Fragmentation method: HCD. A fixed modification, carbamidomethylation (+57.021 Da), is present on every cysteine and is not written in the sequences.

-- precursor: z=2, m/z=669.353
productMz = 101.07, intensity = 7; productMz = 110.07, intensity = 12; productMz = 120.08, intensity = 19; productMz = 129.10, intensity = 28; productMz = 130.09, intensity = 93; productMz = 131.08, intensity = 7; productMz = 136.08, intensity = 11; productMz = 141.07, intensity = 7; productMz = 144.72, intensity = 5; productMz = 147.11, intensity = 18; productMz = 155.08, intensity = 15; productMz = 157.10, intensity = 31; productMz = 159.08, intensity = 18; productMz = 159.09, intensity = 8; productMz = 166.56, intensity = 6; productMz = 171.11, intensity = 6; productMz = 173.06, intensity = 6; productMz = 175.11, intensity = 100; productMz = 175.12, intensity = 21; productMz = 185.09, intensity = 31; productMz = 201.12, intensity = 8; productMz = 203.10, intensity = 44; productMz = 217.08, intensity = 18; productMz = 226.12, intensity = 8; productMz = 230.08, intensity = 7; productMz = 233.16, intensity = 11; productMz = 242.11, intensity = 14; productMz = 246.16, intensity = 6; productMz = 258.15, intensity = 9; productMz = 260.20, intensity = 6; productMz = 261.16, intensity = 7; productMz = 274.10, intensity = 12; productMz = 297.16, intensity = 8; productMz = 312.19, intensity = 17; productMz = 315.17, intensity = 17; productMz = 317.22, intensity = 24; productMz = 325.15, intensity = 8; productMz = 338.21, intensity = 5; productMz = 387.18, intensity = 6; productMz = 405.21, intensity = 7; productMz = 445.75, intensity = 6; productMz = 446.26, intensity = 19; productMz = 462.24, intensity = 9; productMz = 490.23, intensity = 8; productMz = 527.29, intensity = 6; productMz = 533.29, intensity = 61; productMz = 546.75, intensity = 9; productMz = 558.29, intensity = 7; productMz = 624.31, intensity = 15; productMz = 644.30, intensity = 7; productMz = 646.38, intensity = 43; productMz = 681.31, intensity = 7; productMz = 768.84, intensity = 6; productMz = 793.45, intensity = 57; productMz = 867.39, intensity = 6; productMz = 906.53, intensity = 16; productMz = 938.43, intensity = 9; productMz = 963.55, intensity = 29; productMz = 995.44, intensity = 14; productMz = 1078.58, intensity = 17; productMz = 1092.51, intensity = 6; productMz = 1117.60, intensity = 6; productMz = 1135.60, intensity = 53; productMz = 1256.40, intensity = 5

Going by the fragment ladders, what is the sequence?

For the precursor at m/z 669.353 in charge state 2+, the neutral mass is 1336.691 Da.

y ions, from the C-terminus, starting at water plus a proton (19.018):
y1 147.11: +128.09 = K
y2 260.20: +113.09 = L/I
y3 317.22: +57.02 = G
y4 446.26: +129.04 = E
y5 533.29: +87.03 = S
y6 646.38: +113.09 = L/I
y7 793.45: +147.07 = F
y8 906.53: +113.08 = L/I
y9 963.55: +57.02 = G
y10 1078.58: +115.03 = perhaps D
y11 1135.60: +57.02 = G
What is left from the last y ion to MH+: 202.10 = perhaps T + T

The steps fix [202.10 Da]G[115.03 Da]GLFLSEGLK, where a mass stands for residues that they leave open. L stands for leucine or isoleucine, which have the same mass.

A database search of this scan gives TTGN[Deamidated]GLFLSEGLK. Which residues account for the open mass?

202.10: TT, 202.095 by calculation
115.03: N[Deamidated], 115.027 by calculation
Its calculated mass is 1336.687 Da, and the precursor gives 1336.691.

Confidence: 0.99
Fragment matches:
  120.08 imm(F)
  129.10 y(1)-H2O
  130.09 y(1)-NH3
  131.08 TG-CO internal
  141.07 TG-H2O internal
  147.11 y(1)
  159.08 TG internal
  171.11 GL internal
  173.06 GN[Deamidated] internal
  175.11 a(2)
  185.09 b(2)-H2O
  201.12 LS internal
  203.10 b(2)
  217.08 SE internal
  230.08 GN[Deamidated]G internal
  233.16 LF-CO internal
  242.11 b(3)-H2O
  260.20 y(2)
  261.16 LF internal
  274.10 TGN[Deamidated] internal
  317.22 y(3)
  387.18 LSEG internal
  446.26 y(4)
  533.29 y(5)
  646.38 y(6)
  793.45 y(7)
  906.53 y(8)
  963.55 y(9)
  1078.58 y(10)
  1117.60 y(11)-H2O
  1135.60 y(11)